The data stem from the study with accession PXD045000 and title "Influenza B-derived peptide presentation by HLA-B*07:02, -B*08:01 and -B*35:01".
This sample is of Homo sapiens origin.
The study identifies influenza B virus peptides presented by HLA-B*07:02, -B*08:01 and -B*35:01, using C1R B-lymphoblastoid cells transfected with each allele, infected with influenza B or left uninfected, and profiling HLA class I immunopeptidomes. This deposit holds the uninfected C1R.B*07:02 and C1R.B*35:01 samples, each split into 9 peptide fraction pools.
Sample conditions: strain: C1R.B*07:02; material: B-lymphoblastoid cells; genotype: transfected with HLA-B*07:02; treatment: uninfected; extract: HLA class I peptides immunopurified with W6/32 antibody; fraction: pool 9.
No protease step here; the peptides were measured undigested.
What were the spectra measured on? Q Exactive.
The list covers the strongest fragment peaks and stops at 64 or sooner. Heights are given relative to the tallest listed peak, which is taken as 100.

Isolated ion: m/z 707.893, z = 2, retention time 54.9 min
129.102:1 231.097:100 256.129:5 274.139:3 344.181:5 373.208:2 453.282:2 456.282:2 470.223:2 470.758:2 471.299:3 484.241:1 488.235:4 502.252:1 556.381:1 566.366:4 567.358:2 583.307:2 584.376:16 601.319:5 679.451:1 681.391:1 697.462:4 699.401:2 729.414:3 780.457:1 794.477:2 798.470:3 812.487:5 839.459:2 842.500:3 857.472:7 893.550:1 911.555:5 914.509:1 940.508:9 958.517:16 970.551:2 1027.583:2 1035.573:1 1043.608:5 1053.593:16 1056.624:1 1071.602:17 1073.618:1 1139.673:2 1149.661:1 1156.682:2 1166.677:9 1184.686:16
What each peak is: y2 at 231.097, y3 at 344.181, b3 at 274.139, b4 at 373.208, b5 at 488.235, b6 at 601.319, b7 at 729.414, b8 at 857.472, b9 at 958.517, b10 at 1071.602, b11 at 1184.686, b3-H2O at 256.129, b5-H2O at 470.223, b6-H2O at 583.307, b8-H2O at 839.459, b9-H2O at 940.508, b9-H2O^2 at 470.758, b10-H2O at 1053.593, b11-H2O at 1166.677, a10 at 1043.608, int VDLK at 456.282
Ranked matches:
- SSVVDLKQTIIPD	firm, 99%
Mods: none | Formula: C62H107N15O22 | Calculated mass: 1413.7715 Da | Explained intensity: 76% | Backbone bonds with an ion: 9 of 12 | Observed mass: 1413.771 Da | Order not fixed by the main ion series: S1-V3, P12-D13